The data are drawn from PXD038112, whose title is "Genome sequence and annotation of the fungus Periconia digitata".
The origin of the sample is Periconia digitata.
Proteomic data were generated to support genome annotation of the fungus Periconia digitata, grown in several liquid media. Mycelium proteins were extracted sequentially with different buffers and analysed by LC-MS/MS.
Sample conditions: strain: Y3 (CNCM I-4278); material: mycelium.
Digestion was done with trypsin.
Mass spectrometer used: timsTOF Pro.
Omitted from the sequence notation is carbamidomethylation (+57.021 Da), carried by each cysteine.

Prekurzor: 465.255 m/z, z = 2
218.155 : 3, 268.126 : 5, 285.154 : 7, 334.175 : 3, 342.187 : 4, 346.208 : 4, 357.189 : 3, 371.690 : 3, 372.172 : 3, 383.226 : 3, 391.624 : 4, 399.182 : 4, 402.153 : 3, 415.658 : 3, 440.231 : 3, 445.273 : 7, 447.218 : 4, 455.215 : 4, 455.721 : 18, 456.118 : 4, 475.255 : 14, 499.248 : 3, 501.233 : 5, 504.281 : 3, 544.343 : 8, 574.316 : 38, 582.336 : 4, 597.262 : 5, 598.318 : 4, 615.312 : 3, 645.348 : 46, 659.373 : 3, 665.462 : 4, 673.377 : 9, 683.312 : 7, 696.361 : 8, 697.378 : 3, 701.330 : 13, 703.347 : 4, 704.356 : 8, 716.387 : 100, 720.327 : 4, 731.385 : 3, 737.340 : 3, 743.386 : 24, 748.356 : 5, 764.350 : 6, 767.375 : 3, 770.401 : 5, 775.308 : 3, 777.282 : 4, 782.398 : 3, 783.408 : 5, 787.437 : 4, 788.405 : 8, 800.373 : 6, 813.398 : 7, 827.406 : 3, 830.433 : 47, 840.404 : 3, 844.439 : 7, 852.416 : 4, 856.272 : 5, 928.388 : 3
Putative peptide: VNAAVEAGAK
ID confidence: 99%
Mods: none | Chemical formula: C39H68N12O14 | Intensity explained: 50% | Bonds covered: 7 of 9 | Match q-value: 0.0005 | Precursor neutral mass: 928.495 Da
Labelled peaks:
268.126 b3-NH3
285.154 b3
346.208 y4
475.255 y5
574.316 y6
645.348 y7
716.387 y8
783.408 b9
813.398 y9-NH3
830.433 y9